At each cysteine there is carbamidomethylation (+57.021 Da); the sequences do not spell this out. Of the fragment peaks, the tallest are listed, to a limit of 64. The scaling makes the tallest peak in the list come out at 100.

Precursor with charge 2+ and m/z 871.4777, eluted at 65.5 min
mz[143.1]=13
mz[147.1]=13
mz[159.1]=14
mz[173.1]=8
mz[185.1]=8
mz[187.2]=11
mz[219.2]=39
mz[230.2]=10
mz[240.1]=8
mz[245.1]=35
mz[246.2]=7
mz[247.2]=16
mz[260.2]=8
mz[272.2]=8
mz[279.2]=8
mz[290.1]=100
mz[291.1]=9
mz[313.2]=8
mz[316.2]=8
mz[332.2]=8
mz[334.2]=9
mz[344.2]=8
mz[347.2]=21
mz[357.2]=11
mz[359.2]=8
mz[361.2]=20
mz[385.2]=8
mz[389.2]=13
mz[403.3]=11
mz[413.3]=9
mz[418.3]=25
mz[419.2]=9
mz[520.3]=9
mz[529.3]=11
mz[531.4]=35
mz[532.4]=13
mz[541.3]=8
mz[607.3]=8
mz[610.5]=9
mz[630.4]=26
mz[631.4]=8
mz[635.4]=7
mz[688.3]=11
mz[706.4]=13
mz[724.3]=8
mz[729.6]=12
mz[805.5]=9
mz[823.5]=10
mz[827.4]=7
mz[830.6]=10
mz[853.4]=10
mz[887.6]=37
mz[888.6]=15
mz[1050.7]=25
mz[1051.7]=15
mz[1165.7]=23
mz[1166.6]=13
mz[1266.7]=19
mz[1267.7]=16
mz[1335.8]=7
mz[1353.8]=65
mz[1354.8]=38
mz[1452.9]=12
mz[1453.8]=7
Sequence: AAFVSTDYGTVVLASLK (99%)
Modified residues: none
Elemental formula: C80H128N18O25
Theoretical neutral mass: 1740.9298 Da
Error: +6.3 ppm
Intensity explained: 62%
Cleavages seen: 15 of 16
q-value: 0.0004
Protein: Uncharacterized protein (Tb11.01.5480, Q382E6)
Position in protein: 168-184
Observed mass: 1740.941 Da
Peak annotations: 147.1 (y_1), 260.2 (y_2), 347.2 (y_3), 418.3 (y_4), 531.4 (y_5), 630.4 (y_6), 729.6 (y_7), 830.6 (y_8), 887.6 (y_9), 1050.7 (y_10), 1165.7 (y_11), 1266.7 (y_12), 1353.8 (y_13), 1452.9 (y_14), 143.1 (b_2), 290.1 (b_3), 389.2 (b_4), 1335.8 (y_13-18), 272.2 (b_3-18), 361.2 (a_4), 419.2 (y_4 M+1), 532.4 (y_5 M+1), 631.4 (y_6 M+1), 888.6 (y_9 M+1), 1051.7 (y_10 M+1), 1166.6 (y_11 M+1), 1267.7 (y_12 M+1), 1354.8 (y_13 M+1), 1453.8 (y_14 M+1)

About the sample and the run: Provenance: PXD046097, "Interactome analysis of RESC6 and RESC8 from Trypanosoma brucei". Organism(s): Trypanosoma brucei. Recorded for this sample: strain: procyclic form 29-13; material: mitochondrial extract; extract: streptavidin pulldown of biotinylated proteins; genotype: RESC8-TurboID, RESC14 RNAi. The protease here was trypsin. The instrument was Orbitrap Fusion Lumos, and the fragmentation method was HCD. Fragments were measured at unit resolution, so match them within 0.5 m/z.